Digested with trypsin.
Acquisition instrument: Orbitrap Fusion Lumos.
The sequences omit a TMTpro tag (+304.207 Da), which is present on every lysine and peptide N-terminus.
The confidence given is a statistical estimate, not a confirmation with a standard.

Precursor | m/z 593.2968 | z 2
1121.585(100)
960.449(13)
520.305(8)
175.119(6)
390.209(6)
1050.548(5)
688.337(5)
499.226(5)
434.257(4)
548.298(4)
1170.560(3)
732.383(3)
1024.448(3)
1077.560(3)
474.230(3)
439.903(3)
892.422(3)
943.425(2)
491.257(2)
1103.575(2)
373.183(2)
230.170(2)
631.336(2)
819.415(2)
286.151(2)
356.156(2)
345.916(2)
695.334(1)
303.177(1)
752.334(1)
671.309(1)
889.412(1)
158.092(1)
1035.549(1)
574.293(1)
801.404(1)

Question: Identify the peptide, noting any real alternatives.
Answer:
1. ENM(ox)TSQR (0.99)

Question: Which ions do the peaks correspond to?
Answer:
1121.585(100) ?
960.449(13) ?
520.305(8) a2
175.119(6) y1
390.209(6) y3
1050.548(5) ?
688.337(5) y6-CH4SO
499.226(5) ?
434.257(4) b1
548.298(4) b2
1170.560(3) ?
732.383(3) b4-CH4SO
1024.448(3) ?
1077.560(3) ?
474.230(3) y4-NH3
439.903(3) ?
892.422(3) ?
943.425(2) ?
491.257(2) y4
1103.575(2) ?
373.183(2) y3-NH3
230.170(2) ?
631.336(2) b3-CH4SO
819.415(2) b5-CH4SO
286.151(2) y2-NH3
356.156(2) ?
345.916(2) ?
695.334(1) b3
303.177(1) y2
752.334(1) y6
671.309(1) ?
889.412(1) ?
158.092(1) y1-NH3
1035.549(1) ?
574.293(1) y5-CH4SO
801.404(1) ?

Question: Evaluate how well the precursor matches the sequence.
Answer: The theoretical m/z is 593.2963, which gives an error of +0.9 ppm.

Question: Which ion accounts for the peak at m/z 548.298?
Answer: The m/z 548.298 peak is b2, meaning the first 2 residues (EN), charge 1+.

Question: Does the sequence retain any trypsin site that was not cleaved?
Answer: No missed sites.